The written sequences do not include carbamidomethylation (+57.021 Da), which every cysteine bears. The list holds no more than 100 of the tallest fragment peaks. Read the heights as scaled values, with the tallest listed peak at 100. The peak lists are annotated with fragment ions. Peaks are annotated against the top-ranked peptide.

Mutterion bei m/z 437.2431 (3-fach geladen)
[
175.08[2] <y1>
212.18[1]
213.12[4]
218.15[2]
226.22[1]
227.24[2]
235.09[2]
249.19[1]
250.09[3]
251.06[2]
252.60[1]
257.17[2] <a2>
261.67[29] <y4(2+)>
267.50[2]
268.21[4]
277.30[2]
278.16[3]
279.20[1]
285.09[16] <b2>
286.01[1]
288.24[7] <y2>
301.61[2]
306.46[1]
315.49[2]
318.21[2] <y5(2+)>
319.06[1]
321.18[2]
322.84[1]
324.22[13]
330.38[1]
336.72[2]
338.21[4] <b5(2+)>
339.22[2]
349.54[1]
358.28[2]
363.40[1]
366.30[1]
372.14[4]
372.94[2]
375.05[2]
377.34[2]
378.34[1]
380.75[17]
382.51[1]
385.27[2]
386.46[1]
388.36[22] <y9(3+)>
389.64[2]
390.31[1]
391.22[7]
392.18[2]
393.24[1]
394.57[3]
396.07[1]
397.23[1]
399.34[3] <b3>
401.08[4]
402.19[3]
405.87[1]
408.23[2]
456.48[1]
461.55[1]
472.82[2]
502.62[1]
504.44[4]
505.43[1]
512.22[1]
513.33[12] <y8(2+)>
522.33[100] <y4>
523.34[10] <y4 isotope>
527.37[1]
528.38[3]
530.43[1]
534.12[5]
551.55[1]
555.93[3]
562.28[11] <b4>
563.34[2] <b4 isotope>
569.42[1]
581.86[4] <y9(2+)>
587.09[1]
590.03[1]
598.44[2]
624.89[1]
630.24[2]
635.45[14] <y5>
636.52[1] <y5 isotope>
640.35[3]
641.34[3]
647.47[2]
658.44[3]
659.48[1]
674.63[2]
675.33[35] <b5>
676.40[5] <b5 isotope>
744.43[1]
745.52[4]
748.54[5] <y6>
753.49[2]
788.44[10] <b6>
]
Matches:
- FHNYILPHLR - 99%
PTMs: none
Chemical formula: C63H92N18O13
Precursor error: -1.3 ppm
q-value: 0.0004
Residues whose order the peaks leave open: P7-H8

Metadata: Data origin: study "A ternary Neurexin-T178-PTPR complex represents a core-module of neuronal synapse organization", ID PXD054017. The study covers Mus musculus and Rattus norvegicus. Sample details: material: brain membrane fraction; treatment: affinity purification with anti-NXPH3; method: Orbitrap Elite, CID top10. Proteolysis was carried out with trypsin. Dissociation method: CID. Fragments were measured at unit resolution, so match them within 0.5 m/z.